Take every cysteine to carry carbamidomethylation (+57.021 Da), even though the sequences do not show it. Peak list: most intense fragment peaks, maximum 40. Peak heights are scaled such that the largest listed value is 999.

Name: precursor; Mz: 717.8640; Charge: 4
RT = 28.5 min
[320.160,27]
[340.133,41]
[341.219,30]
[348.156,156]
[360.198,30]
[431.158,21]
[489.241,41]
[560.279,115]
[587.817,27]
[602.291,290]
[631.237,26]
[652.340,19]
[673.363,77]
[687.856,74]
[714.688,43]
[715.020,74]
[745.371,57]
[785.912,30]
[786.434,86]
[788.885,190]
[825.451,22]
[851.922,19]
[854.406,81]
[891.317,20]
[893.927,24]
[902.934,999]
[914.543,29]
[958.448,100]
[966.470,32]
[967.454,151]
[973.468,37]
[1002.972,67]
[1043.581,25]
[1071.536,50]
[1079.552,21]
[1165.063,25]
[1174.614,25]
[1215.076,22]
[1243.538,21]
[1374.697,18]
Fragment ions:
y18³⁺ iso1	715.020
y18²⁺	1071.536
y18³⁺	714.688
y16²⁺	973.468
y13²⁺	785.912
b3	341.219
y21²⁺	1215.076
Sequence: ILNVTGEPVDEMGPVKAQEYWSIHR
Probability: 0.60
Lower-ranked matches: none
Likely interfering peptide: FAEPMSDAEMEKLLAEQGR/3 at m/z 718.00, with b3 348.156, y3 360.198, y4 489.241, y5 560.279, y6 673.363, y8 914.543, y9 1043.581

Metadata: The analysed material came from Myxococcus xanthus DK 1622. Conditions of this sample: strain: DK1622 background; material: cells. The sample was digested using trypsin. The instrument was Orbitrap Exploris 480, and the fragmentation method was HCD.